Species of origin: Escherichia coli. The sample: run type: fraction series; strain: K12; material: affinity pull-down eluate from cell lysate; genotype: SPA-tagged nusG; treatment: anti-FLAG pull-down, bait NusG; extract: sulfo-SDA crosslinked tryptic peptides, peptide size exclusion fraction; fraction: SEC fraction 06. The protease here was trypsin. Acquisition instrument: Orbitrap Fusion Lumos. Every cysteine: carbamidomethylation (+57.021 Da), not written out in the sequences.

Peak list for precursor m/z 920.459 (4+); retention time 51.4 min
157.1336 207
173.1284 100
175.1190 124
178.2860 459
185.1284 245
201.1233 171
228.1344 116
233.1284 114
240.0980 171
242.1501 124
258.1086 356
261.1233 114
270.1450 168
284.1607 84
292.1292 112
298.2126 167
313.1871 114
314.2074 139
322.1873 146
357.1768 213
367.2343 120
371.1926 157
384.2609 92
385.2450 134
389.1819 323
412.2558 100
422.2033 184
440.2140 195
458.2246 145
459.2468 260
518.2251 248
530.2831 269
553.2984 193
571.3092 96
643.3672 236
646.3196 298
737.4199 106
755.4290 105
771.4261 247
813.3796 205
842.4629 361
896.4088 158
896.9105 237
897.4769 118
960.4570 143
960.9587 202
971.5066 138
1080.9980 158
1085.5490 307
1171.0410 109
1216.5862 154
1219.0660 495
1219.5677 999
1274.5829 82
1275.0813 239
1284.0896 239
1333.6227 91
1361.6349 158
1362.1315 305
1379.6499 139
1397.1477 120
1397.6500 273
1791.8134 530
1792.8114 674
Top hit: TSSLSILAIAGVEPYQEKPGEEYMNEAQLAHFR, probability 0.99
Modifications: none; Calculated mass: 3677.8036 Da; Share of listed intensity explained: 72%; Bond coverage: 16 of 32; Source protein: RNA polymerase-binding transcription factor DksA (dksA, P0ABS3); Position in protein: 9-41; Species: Escherichia coli; Stretches of unproven order: T1-I9, G11-E13, P14-E17, P19-E22
Matched peaks:
y1 175.1190
int(AGV) 228.1344
int(IAG) 242.1501
b3-H2O 258.1086
int(ILA) 298.2126
int(AQL) 313.1871
int(LSI) 314.2074
y2 322.1873
int(AGVE) 357.1768
b4-H2O 371.1926
int(SILA) 385.2450
int(PYQ) 389.1819
b5-H2O 458.2246
y3 459.2468
int(EPYQ) 518.2251
y4 530.2831
b6-H2O 571.3092
y5 643.3672
int(PYQEK) 646.3196
b8-H2O 755.4290
y6 771.4261
y7 842.4629
y15^2 896.4088
y15^2 13C 896.9105
y16^2 960.4570
y16^2 13C 960.9587
y8 971.5066
y9 1085.5490
y10 1216.5862
y20^2 1219.0660
y20^2 13C 1219.5677
y21-H2O^2 1274.5829
y21-NH3^2 1275.0813
y23^2 1361.6349
y23^2 13C 1362.1315
y11 1379.6499
y24^2 1397.1477
y24^2 13C 1397.6500
y15 1791.8134
y15 13C 1792.8114